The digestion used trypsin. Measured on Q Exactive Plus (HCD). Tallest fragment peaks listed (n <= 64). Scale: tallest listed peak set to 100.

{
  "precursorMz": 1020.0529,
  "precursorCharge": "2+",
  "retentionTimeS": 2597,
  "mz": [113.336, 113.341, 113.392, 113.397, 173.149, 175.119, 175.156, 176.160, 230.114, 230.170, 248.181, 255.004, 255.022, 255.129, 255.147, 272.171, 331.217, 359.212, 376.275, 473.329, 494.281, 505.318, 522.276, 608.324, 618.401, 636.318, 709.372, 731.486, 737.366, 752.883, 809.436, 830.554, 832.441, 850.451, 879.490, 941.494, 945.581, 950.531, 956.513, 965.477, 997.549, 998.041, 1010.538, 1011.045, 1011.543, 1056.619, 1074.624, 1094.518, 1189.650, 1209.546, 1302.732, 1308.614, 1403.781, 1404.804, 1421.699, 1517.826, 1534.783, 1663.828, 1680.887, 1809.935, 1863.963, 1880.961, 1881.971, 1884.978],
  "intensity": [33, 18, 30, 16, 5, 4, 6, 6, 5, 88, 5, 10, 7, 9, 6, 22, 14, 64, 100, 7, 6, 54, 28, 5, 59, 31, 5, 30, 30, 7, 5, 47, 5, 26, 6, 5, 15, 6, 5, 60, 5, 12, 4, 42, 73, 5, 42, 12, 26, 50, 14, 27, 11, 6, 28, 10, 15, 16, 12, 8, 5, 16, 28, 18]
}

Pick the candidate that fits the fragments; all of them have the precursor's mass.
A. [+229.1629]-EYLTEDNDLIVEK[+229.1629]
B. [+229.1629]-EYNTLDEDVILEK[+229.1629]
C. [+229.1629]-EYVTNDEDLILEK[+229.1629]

Final answer: B, [+229.1629]-EYNTLDEDVILEK[+229.1629]. The counts of b and y ions that match are 12 for A, 24 for B and 12 for C.

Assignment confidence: 0.99
Peak assignments: 376.275 y1, 505.318 y2, 618.401 y3, 731.486 y4, 830.554 y5, 945.581 y6, 1074.624 y7, 1189.650 y8, 1302.732 y9, 1403.781 y10, 1517.826 y11, 1680.887 y12, 359.212 b1, 522.276 b2, 636.318 b3, 737.366 b4, 850.451 b5, 965.477 b6, 1094.518 b7, 1209.546 b8, 1308.614 b9, 1421.699 b10, 1534.783 b11, 1663.828 b12, 1056.619 y7-18, 832.441 b5-18, 331.217 a1, 494.281 a2, 608.324 a3, 709.372 a4, 1011.045 p-18(2+), 1011.543 p-17(2+), 230.170 intact tag